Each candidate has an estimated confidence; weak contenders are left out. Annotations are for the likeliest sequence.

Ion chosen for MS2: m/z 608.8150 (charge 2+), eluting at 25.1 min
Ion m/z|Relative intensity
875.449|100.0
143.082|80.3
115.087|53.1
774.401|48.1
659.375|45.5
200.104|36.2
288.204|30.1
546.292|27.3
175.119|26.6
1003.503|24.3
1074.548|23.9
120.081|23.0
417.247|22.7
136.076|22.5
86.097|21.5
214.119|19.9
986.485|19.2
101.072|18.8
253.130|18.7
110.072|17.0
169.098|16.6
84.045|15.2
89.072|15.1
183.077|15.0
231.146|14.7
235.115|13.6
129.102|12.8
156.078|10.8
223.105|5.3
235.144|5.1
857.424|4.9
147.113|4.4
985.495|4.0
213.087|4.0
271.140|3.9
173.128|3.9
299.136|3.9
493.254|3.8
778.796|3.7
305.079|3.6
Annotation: y1 = 175.119 | y2 = 288.204 | y3 = 417.247 | y4 = 546.292 | y5 = 659.375 | y6 = 774.401 | y7 = 875.449 | y8 = 1003.503 | y9 = 1074.548 | b2 = 143.082 | b3 = 214.119 | y8-H2O = 985.495 | y8-NH3 = 986.485 | y8-H2O^2 = 493.254 | a2 = 115.087 | internal AQ = 200.104 | internal AAQ = 271.140 | immonium E-H2O = 84.045 | immonium L/I = 86.097 | immonium Q = 101.072
Likeliest peptide: AAAQTDLEELR 0.99
Modifications: none
Theoretical neutral mass: 1215.6095 Da
Precursor error: +4.9 ppm
Share of listed intensity explained: 74%
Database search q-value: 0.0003
Species: Sordaria macrospora

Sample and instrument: Organism: Sordaria macrospora. The sample: genotype: wild type; medium: SWG medium. Proteolysis was carried out with trypsin. Instrument: Q Exactive HF (fragmentation by HCD).